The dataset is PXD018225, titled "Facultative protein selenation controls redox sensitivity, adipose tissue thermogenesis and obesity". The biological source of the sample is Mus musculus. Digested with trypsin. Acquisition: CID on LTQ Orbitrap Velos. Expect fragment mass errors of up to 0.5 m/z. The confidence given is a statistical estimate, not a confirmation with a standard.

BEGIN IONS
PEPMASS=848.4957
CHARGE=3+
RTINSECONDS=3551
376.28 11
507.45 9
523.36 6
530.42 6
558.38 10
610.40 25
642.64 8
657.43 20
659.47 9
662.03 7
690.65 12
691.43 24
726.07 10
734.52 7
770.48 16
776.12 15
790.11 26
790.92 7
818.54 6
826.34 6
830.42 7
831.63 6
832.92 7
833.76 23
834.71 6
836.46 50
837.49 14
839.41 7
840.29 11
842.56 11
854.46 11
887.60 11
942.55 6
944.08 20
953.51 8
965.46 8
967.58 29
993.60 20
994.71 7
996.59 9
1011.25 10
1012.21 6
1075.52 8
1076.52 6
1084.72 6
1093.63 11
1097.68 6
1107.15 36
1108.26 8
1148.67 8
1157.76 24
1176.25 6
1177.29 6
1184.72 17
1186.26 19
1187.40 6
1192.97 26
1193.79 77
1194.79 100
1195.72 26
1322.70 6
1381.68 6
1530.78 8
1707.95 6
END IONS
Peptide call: [TMT6plex]-TGGLVISRPVLQQEPESFK[TMT6plex]
ID confidence: near certain
Monoisotopic mass: 2542.4525 Da
Precursor error: +5.0 ppm
Cleavages seen: 12 of 18
From protein: StAR-related lipid transfer protein 13 (Stard13, Q923Q2)
Location: 281-299
Neutral mass: 2542.465 Da
Order taken from the database: G2-L4, S7-R8, P9-L11, P15-E16
Fragment matches: 376.28 is y1; 523.36 is y2; 610.40 is y3; 836.46 is y5; 965.46 is y6; 1093.63 is y7; 1530.78 is y11; 887.60 is y13(2+); 944.08 is y14(2+); 993.60 is y15(2+); 1107.15 is y18(2+); 558.38 is b4; 657.43 is b5; 770.48 is b6; 507.45 is b8(2+); 662.03 is b11(2+); 726.07 is b12(2+); 790.11 is b13(2+); 1707.95 is b14; 854.46 is b14(2+); 967.58 is b16(2+); 1011.25 is b17(2+); 1084.72 is b18(2+); 818.54 is y5-H2O; 996.59 is b8-NH3; 530.42 is a4; 842.56 is precursor-H2O(3+); 837.49 is y5+i